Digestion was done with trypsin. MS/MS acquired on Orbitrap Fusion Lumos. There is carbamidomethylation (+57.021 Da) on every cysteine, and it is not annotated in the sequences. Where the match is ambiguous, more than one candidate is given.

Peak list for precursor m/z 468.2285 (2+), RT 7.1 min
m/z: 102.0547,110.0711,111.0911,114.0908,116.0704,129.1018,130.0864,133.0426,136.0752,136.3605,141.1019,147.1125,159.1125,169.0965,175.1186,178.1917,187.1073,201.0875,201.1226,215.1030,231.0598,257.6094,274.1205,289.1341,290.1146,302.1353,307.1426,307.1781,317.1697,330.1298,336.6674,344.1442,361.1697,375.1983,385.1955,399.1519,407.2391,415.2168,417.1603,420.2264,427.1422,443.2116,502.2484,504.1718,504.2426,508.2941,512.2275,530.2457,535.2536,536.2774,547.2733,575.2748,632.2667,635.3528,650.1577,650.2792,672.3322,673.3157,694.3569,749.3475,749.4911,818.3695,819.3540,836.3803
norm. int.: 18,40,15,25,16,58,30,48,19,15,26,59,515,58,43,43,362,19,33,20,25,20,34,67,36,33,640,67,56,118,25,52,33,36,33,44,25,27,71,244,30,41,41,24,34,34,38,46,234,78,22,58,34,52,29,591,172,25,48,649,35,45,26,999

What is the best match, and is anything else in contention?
{"VSVDDLCK": "99%"}

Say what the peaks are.
y1-18 (129.1018), y1-17 (130.0864), immonium C(cam) (133.0426), y1 (147.1125), a2 (159.1125), b2-18 (169.0965), b2 (187.1073), internal-VD (215.1030), internal-DD (231.0598), internal-LC (274.1205), y2-18 (289.1341), y2-17 (290.1146), internal-SVD (302.1353), y2 (307.1426), internal-VDD (330.1298), internal-DDL (344.1442), internal-SVDD (417.1603), y3 (420.2264), internal-VDDL (443.2116), internal-DDLC (504.1718), y4 (535.2536), y5-18 (632.2667), y5 (650.2792), y6 (749.3475), y7-18 (818.3695), y7-17 (819.3540), y7 (836.3803)

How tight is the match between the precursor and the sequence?
Using the theoretical m/z of 468.2288, one obtains an error of -0.6 ppm.

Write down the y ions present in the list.
y1, y2, y3, y4, y5, y6 and y7.